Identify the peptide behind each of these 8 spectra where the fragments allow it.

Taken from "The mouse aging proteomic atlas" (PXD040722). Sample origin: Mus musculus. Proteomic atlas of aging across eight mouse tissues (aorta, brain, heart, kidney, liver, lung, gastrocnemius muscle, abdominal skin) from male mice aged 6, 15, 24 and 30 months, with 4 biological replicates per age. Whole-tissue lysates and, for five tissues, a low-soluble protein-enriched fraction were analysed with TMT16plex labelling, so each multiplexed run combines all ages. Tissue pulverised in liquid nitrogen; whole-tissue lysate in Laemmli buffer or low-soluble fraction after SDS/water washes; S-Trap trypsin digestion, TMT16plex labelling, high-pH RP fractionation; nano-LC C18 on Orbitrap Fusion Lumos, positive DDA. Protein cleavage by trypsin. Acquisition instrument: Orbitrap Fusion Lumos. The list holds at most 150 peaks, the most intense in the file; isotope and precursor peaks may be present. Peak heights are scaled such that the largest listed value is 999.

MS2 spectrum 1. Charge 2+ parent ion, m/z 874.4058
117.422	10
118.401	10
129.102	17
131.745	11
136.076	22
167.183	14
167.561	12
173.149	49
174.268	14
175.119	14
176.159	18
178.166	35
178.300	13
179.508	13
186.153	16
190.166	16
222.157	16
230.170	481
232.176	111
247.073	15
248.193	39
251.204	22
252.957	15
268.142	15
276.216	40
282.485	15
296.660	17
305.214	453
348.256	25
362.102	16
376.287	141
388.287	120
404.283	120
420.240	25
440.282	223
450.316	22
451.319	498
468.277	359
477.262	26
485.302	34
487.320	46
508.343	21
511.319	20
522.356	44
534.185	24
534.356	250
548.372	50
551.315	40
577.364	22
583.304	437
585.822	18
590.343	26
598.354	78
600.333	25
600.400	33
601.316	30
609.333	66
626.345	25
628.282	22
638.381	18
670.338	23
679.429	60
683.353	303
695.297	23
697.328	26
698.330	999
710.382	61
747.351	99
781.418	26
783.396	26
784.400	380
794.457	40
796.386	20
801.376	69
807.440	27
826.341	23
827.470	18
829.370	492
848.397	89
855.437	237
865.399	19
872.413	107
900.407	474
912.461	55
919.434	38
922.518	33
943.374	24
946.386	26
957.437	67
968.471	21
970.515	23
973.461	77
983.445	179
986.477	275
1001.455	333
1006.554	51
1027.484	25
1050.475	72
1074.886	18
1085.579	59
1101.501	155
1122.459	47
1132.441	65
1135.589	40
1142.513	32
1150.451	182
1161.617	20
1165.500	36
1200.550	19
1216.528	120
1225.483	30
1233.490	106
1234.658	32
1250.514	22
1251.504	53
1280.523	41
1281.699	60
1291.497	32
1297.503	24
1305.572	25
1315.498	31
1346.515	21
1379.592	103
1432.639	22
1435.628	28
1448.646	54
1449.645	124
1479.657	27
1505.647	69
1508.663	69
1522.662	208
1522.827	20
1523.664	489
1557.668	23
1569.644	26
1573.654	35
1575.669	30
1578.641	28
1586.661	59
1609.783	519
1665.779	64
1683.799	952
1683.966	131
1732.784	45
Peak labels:
- 451.32: y1 +K[+304.2071]
- 598.35: y2 +M[+15.9949]
- 747.35: y3 +C[+45.9877]
- 848.40: y4 +T
- 919.43: y5 +A
- 1050.48: y6 +M
- 1165.50: y7 +D
- 1280.52: y8 +D
- 468.28: b1 +[+304.2071]-Y
- 583.30: b2 +D
- 698.33: b3 +D
- 829.37: b4 +M
- 900.41: b5 +A
- 1001.46: b6 +T
- 1150.45: b7 +C[+45.9877]
- 534.36: y2-CH4SO
- 683.35: y3-CH4SO
- 784.40: y4-CH4SO
- 855.44: y5-CH4SO
- 986.48: y6-CH4SO
- 1101.50: y7-CH4SO
- 1216.53: y8-CH4SO
- 983.45: b6-H2O
- 1132.44: b7-H2O
- 1233.49: b8-CH4SO
- 440.28: a1
- 670.34: a3
- 801.38: a4
- 872.41: a5
- 973.46: a6
- 1122.46: a7
- 865.40: prec-H2O 2+
- 362.10: internal DDM
- 136.08: immonium Y
- 305.21: whole tag
What it could be:
1) [+304.2071]-YDDMATC[+45.9877]M[+15.9949]K[+304.2071] [strong]
Species: Mus musculus | Measured neutral mass: 1746.797 Da

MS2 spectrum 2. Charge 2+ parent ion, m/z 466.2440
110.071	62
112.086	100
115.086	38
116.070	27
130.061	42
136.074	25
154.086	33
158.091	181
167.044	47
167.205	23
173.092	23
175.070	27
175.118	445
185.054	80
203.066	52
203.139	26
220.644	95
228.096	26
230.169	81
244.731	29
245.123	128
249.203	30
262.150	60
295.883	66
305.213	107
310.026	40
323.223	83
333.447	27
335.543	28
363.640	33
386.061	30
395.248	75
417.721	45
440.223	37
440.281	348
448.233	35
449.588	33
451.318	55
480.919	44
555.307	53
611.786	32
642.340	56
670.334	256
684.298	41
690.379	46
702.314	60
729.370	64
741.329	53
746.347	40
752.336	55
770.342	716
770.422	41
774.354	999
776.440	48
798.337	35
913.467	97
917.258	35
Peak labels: -
What it could be: no reliable match
Measured neutral mass: 930.473 Da

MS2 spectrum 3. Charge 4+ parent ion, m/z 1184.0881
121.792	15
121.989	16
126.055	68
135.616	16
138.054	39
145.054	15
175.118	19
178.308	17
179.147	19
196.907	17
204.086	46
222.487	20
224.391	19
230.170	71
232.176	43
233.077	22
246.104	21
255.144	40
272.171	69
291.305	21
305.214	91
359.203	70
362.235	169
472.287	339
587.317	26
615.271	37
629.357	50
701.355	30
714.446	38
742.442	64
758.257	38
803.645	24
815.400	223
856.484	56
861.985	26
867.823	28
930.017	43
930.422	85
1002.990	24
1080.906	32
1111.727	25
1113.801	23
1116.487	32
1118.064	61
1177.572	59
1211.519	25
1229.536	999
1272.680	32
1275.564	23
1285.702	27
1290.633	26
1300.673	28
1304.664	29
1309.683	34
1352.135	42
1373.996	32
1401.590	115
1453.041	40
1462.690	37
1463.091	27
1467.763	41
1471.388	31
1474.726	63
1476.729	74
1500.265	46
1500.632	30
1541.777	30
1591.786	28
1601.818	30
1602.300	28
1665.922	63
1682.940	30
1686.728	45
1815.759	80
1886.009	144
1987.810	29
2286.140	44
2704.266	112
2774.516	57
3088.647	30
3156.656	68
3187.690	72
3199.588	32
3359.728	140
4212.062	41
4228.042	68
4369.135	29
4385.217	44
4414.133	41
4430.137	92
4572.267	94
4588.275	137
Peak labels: -
What it could be: unidentified
Measured neutral mass: 4732.323 Da

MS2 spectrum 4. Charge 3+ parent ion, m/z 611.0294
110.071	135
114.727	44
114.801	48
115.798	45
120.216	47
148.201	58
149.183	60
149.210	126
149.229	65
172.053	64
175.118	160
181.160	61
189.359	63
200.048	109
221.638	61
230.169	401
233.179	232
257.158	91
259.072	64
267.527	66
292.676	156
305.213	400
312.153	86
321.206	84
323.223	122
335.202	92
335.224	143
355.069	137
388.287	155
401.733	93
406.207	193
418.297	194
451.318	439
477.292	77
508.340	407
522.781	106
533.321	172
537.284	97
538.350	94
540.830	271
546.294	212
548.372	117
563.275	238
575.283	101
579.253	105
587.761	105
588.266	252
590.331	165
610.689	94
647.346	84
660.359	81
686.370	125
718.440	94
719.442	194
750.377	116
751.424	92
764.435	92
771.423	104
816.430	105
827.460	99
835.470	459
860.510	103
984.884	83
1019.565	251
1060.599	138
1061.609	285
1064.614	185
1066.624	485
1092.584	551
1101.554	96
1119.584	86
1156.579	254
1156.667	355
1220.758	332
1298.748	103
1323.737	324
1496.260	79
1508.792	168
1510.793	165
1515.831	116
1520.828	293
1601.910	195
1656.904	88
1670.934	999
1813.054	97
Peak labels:
- 451.32: y1 +K[TMTpro]
- 508.34: y2 +G
- 751.42: y4 +QD
- 1298.75: y6 +K[TMTpro]D
- 418.30: b1 +[TMTpro]-I
- 533.32: b2 +D
- 540.83: b4 2+ +K[TMTpro]D
- 1323.74: b6 +QD
- 305.21: whole tag
What it could be:
1) [TMTpro]-IDK[TMTpro]DQDGK[TMTpro] [weak]
Measured neutral mass: 1830.066 Da

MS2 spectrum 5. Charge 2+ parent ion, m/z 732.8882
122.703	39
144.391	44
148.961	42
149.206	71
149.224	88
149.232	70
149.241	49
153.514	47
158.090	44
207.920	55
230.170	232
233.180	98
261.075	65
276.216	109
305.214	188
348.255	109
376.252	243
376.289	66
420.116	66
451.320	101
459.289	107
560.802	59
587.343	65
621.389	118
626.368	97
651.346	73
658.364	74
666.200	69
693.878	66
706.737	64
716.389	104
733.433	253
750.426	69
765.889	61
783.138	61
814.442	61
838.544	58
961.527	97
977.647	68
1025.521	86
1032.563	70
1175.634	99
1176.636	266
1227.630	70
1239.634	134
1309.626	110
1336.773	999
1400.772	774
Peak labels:
- 451.32: y1 +K[TMTpro]
- 814.44: y4 +ESM[Oxidation]
- 376.25: b1 +[TMTpro]-A
- 651.35: b3 +M[Oxidation]Q
- 621.39: y3-CH4SO
- 1025.52: y6-CH4SO
- 459.29: b2-CH4SO
- 587.34: b3-CH4SO
- 716.39: b4-CH4SO
- 348.26: a1
- 305.21: whole tag
What it could be:
1) [TMTpro]-AM[Oxidation]QESM[Oxidation]K[TMTpro] [very weak]
Measured neutral mass: 1463.762 Da

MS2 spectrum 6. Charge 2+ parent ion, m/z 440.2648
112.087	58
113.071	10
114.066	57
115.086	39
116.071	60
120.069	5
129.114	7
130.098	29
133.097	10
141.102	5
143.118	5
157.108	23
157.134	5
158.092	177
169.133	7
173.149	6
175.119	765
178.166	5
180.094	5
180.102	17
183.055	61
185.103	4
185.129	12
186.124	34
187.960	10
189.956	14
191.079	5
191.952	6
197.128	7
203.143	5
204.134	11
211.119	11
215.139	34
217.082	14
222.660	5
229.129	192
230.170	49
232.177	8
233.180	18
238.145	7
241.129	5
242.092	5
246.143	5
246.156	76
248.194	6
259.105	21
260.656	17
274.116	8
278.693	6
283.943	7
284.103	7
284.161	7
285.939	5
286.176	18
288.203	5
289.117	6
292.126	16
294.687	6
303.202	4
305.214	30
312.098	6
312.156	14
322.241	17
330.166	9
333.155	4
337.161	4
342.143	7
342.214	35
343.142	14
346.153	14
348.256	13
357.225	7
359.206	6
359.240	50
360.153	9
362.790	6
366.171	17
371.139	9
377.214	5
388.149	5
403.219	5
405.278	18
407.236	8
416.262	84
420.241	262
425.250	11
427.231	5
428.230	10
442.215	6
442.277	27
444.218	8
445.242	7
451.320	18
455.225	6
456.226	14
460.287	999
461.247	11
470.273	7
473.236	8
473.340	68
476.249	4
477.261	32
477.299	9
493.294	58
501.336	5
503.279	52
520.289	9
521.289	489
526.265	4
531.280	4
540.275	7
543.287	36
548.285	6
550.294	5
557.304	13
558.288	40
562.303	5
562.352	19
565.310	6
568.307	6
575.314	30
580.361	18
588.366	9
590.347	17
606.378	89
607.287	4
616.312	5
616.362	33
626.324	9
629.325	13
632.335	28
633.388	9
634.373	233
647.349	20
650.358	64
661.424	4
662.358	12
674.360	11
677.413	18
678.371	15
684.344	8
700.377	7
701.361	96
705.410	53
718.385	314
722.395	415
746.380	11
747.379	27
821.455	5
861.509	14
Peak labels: -
What it could be: unidentified
Measured neutral mass: 878.515 Da

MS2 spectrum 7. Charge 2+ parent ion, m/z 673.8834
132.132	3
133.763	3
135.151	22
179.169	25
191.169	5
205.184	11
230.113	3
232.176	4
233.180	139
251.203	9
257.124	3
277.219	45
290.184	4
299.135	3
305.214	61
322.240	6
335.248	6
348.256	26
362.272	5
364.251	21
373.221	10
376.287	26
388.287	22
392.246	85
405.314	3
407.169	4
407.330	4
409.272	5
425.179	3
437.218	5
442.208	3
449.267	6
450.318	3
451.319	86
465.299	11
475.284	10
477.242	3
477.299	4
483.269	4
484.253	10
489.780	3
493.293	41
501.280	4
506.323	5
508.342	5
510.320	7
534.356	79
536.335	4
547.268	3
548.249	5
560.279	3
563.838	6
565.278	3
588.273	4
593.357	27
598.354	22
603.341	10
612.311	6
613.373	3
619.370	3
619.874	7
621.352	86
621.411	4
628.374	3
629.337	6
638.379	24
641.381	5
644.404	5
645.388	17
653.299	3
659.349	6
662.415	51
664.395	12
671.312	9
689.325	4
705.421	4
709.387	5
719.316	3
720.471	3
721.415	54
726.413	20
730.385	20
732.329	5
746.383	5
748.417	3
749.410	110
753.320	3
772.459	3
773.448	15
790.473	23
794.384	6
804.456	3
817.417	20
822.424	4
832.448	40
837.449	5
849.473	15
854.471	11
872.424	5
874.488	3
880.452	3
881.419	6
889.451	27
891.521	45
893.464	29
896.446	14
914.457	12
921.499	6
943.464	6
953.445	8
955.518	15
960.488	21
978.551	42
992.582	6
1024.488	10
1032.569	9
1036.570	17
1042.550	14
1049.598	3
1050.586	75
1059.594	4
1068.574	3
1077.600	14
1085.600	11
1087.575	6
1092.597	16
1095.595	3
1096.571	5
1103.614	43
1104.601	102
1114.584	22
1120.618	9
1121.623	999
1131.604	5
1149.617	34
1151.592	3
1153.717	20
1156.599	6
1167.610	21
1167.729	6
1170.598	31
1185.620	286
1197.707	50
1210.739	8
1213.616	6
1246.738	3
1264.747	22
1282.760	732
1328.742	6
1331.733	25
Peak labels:
- 451.32: y1 +K[TMTpro]
- 598.35: y2 +M[Oxidation]
- 955.52: y6
- 392.25: b1 +[TMTpro]-S
- 749.41: b5
- 896.45: b6 +M[Oxidation]
- 534.36: y2-CH4SO
- 891.52: y6-CH4SO
- 832.45: b6-CH4SO
- 364.25: a1
- 721.42: a5
- 305.21: whole tag
- 135.15: reporter
What it could be:
1) [TMTpro]-SSNGVM[Oxidation]K[TMTpro] [very weak]
Measured neutral mass: 1345.752 Da

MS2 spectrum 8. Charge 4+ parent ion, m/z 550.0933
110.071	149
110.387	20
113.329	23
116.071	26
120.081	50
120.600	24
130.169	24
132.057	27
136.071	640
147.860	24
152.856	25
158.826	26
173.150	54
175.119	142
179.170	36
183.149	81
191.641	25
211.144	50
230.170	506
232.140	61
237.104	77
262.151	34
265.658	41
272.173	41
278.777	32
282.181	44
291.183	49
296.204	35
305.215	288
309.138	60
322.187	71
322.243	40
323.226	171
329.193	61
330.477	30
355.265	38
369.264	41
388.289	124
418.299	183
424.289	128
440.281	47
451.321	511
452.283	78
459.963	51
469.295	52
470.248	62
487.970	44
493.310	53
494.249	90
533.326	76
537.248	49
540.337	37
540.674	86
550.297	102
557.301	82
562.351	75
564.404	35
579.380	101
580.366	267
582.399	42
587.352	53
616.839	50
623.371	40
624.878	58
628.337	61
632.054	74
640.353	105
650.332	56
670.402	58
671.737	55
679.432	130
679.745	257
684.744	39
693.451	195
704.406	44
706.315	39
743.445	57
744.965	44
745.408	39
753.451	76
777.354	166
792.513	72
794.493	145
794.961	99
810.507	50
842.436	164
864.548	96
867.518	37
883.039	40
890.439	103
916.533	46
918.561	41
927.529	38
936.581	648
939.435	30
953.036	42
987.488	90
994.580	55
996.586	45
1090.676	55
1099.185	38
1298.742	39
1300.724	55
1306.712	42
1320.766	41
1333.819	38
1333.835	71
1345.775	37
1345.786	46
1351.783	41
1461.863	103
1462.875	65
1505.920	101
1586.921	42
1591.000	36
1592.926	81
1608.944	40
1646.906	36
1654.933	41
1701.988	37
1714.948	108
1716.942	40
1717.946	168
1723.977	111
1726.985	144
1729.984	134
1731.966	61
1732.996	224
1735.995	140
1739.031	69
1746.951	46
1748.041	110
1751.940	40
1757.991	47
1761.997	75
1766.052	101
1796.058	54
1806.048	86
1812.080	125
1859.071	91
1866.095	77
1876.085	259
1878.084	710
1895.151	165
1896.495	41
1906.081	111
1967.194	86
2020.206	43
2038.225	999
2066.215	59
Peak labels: -
What it could be: unidentified
Measured neutral mass: 2196.344 Da